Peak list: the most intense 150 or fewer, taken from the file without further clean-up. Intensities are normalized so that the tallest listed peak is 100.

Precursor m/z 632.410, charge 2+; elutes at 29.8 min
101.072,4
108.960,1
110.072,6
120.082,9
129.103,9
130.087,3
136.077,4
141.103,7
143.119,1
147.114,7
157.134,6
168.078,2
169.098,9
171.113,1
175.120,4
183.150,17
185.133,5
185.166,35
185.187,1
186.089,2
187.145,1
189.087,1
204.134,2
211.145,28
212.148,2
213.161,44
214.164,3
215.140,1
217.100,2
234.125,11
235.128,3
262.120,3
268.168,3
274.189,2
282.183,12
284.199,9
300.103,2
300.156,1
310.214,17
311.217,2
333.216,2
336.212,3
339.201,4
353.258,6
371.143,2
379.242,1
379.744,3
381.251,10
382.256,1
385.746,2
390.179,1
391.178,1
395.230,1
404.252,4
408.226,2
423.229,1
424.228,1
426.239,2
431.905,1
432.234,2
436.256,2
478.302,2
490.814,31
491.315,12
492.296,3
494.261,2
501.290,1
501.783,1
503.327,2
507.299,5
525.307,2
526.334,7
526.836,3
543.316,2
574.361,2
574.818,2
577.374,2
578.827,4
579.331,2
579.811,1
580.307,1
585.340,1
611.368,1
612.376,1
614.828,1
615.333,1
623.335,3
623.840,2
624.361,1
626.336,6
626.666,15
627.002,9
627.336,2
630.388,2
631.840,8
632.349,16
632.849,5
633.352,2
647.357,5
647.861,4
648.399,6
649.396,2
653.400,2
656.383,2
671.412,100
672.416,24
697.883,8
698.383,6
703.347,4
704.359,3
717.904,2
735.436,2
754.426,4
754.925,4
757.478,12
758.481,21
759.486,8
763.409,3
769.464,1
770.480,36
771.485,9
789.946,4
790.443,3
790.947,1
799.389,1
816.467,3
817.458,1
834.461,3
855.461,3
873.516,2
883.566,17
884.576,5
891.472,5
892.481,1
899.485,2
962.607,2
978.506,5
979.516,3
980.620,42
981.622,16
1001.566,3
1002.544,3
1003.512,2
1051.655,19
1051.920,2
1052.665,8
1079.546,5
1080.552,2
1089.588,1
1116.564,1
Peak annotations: 147.114 is y1 +K, 333.216 is y3 +SV, 404.252 is y4 +A, 503.327 is y5 +V, 574.361 is y6 +A, 671.412 is y7 +P, 336.212 is y7^2, 770.480 is y8 +V, 385.746 is y8^2, 883.566 is y9 +I, 980.620 is y10 +P, 490.814 is y10^2, 1051.655 is y11 +A, 526.334 is y11^2, 213.161 is b2 +LV, 284.199 is b3 +A, 381.251 is b4 +P, 129.103 is y1-H2O, 130.087 is y1-NH3, 653.400 is y7-H2O, 962.607 is y10-H2O, 185.166 is a2, 353.258 is a4, 141.103 is AP-CO internal, 143.119 is VA-CO internal, 169.098 is AP internal, 171.113 is VA internal, 183.150 is PI-CO internal, 211.145 is PI internal, 268.168 is VAP internal, 282.183 is API internal, 310.214 is PIV internal, 426.239 is PAVAS internal, 478.302 is PIVPA internal, 525.307 is PAVASV internal, 577.374 is PIVPAV internal, 212.148 is PI internal 13C, 214.164 is b2 13C, 311.217 is PIV internal 13C, 382.256 is b4 13C, 491.315 is y10^2 13C, 526.836 is y11^2 13C, 672.416 is y7 13C, 771.485 is y8 13C, 884.576 is y9 13C, 981.622 is y10 13C, 1052.665 is y11 13C
Best hit: LVAPIVPAVASVK (confidence 99%)
PTMs: none
Calculated monoisotopic mass: 1262.7962 Da
Bonds covered: 10 of 12
From protein: Carbonic anhydrase (C3Y92_10155, A0A4P6I1C1)
Location: 153-165
Residues the ladder does not order: L1-V2, S11-V12

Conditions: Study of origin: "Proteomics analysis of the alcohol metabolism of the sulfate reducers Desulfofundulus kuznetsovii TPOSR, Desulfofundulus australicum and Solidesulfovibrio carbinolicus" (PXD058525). Sample conditions: material: cells; genotype: wild type; treatment: electron donor: methanol; dose: 20 mM; medium: sulfate basal medium with cobalt and vitamin B12; time: mid-exponential phase. The sample was digested using trypsin. Acquired on Orbitrap Exploris 480 with HCD.